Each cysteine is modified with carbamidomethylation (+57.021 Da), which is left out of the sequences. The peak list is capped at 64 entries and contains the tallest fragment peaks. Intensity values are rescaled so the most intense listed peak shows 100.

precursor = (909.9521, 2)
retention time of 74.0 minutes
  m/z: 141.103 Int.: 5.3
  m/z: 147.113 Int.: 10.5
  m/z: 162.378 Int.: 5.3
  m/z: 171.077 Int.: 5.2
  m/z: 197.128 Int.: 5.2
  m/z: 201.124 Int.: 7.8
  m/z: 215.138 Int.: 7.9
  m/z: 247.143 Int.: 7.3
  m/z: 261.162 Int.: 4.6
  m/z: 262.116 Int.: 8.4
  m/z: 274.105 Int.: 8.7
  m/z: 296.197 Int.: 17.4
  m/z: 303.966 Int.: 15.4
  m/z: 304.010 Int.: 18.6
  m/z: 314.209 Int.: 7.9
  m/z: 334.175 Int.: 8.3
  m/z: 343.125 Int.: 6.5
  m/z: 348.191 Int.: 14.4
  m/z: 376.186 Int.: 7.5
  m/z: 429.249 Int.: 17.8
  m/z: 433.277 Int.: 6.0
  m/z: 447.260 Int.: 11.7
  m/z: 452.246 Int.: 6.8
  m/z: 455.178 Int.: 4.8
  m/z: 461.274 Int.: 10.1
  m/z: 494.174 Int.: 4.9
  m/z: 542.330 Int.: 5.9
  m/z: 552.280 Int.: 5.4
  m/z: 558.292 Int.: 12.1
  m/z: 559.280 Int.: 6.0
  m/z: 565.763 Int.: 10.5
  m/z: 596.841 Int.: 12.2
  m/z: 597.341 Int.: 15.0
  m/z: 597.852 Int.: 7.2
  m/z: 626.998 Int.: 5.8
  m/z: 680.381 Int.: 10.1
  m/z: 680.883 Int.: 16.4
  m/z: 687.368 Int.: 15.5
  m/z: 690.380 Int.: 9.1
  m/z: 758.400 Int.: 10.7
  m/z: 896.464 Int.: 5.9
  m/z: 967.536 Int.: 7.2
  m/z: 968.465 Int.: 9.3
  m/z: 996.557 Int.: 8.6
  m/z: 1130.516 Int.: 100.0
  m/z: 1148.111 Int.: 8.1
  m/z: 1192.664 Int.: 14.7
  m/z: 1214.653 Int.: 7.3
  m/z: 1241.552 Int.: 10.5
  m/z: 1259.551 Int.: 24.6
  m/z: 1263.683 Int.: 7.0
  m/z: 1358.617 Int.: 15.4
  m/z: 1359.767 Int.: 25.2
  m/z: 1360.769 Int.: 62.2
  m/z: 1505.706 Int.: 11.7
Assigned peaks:
147.113 → y1 +K
687.368 → y6
758.400 → y7 +A
1130.516 → y10 +PCD
565.763 → y10++
1259.551 → y11 +E
1505.706 → y13 +FV
201.124 → b2 +IS
314.209 → b3 +I
461.274 → b4 +F
1358.617 → b12
1241.552 → y11-H2O
296.197 → b3-H2O
542.330 → b5-H2O
348.191 → internal-SIF
376.186 → internal-FVE
447.260 → internal-SIFV
Candidates: {"ISIFVEPCDAPESVQK": "firm"}
Chemical formula: C80H127N19O27S
Share of listed intensity explained: 42%
Cleavages seen: 9 of 15

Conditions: Taxon: Bos taurus. Recorded for this sample: material: testes parenchyma. Enzyme: trypsin. These are HCD spectra acquired on Q Exactive.